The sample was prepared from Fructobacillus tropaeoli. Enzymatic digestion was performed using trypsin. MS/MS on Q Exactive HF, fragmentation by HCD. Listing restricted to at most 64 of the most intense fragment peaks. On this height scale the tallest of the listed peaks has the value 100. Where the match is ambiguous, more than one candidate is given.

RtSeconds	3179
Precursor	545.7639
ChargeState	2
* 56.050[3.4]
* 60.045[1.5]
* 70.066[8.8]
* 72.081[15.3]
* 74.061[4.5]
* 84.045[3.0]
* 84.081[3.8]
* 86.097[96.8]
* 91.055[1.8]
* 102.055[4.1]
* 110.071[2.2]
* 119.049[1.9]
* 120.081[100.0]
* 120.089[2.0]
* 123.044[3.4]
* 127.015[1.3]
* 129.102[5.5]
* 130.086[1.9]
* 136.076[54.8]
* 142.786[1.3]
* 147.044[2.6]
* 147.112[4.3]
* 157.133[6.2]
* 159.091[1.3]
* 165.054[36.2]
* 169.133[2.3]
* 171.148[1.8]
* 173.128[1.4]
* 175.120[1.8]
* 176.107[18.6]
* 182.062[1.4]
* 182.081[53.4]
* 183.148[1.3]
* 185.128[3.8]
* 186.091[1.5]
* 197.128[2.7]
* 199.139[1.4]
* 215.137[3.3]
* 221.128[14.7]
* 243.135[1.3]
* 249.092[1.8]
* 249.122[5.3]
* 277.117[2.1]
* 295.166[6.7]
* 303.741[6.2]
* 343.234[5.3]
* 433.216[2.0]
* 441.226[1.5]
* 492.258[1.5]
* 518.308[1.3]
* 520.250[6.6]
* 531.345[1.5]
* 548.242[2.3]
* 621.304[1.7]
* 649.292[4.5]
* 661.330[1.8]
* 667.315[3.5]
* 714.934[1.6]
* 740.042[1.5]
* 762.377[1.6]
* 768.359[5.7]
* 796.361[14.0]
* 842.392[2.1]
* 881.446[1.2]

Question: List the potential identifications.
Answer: FTDRFELY [90%]

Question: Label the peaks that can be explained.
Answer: 74.061: Imm-T, 84.045: Imm-E-H2O, 86.097: Imm-L/I, 102.055: Imm-E, 120.081: Imm-F, 136.076: Imm-Y, 182.081: y1+, 215.137: int(EL-CO), 221.128: a2+, 243.135: int(EL), 249.122: b2+, 277.117: int(FE), 295.166: y2+, 433.216: int(RFE), 492.258: a4+, 520.250: b4+, 548.242: int(DRFE), 667.315: b5+, 796.361: b6+, 842.392: y6+

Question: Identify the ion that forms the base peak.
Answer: m/z 120.081 is labelled Imm-F, which refers to the immonium ion of phenylalanine.

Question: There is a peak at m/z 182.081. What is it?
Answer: m/z 182.081 is due to y1+, that is, the last residue (Y), charge 1+.

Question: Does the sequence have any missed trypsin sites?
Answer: Cleavage did not occur after R4; the total is 1.

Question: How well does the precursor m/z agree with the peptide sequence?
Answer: From the calculated m/z, 545.7638, an error of +0.1 ppm follows.